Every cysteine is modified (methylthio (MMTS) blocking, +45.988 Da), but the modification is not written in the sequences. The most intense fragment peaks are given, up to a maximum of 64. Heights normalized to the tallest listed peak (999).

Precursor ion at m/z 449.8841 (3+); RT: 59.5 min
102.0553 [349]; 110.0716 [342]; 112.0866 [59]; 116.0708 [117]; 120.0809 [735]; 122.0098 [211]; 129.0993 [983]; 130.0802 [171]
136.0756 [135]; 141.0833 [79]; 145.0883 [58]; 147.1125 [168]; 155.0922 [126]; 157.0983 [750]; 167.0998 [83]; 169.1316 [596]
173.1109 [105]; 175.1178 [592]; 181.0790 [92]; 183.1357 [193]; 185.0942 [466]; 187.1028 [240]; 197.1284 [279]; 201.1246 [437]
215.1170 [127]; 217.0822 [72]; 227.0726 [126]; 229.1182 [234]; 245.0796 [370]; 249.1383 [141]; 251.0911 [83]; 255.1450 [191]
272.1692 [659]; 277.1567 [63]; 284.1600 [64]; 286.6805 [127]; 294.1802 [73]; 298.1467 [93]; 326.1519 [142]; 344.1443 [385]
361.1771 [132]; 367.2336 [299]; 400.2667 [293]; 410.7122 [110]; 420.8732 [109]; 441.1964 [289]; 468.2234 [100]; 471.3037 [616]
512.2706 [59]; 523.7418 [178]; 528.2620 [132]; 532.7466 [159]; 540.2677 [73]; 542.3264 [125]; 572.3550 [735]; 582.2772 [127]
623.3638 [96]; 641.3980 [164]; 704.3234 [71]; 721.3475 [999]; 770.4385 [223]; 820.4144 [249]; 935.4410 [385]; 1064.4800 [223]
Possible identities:
#1 SPVEDVCTAKPR | 99%
Modifications: only the fixed ones
Molecular formula: C55H94N16O19S2
Share of listed intensity explained: 62%
Bonds covered: 11 of 11
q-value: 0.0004
Taxon: Bos taurus
Ions assigned:
102.0553 [349] immonium E; 110.0716 [342] none; 112.0866 [59] immonium R-NH3; 116.0708 [117] none; 120.0809 [735] none; 122.0098 [211] none; 129.0993 [983] none; 130.0802 [171] none
136.0756 [135] none; 141.0833 [79] none; 145.0883 [58] none; 147.1125 [168] none; 155.0922 [126] none; 157.0983 [750] a2; 167.0998 [83] none; 169.1316 [596] PV-CO internal
173.1109 [105] none; 175.1178 [592] y1; 181.0790 [92] none; 183.1357 [193] none; 185.0942 [466] b2; 187.1028 [240] none; 197.1284 [279] PV internal; 201.1246 [437] VE-CO internal
215.1170 [127] none; 217.0822 [72] none; 227.0726 [126] none; 229.1182 [234] VE internal; 245.0796 [370] none; 249.1383 [141] none; 251.0911 [83] none; 255.1450 [191] y2-NH3
272.1692 [659] y2; 277.1567 [63] none; 284.1600 [64] b3; 286.6805 [127] y5^2+; 294.1802 [73] none; 298.1467 [93] none; 326.1519 [142] none; 344.1443 [385] VED internal
361.1771 [132] y6^2+; 367.2336 [299] none; 400.2667 [293] y3; 410.7122 [110] y7^2+; 420.8732 [109] y11^3+; 441.1964 [289] PVED internal; 468.2234 [100] y8^2+; 471.3037 [616] y4
512.2706 [59] none; 523.7418 [178] y9-H2O^2+; 528.2620 [132] none; 532.7466 [159] y9^2+; 540.2677 [73] PVEDV internal; 542.3264 [125] none; 572.3550 [735] y5; 582.2772 [127] y10^2+
623.3638 [96] none; 641.3980 [164] none; 704.3234 [71] y6-NH3; 721.3475 [999] y6; 770.4385 [223] none; 820.4144 [249] y7; 935.4410 [385] y8; 1064.4800 [223] y9

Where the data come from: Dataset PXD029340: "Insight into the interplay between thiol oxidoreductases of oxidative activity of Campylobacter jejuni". The sample analysed here came from Campylobacter jejuni subsp. jejuni 81116. Recorded for this sample: strain: 81116; genome: CP000814; material: cells; extract: periplasmic proteins (osmotic shock, TCA precipitation); medium: BHI with 5% fetal bovine serum; time: 16-18 h; setting: microaerobic, 37 °C. The peptides result from digestion with trypsin. The mass spectrometer used for acquisition was Q Exactive.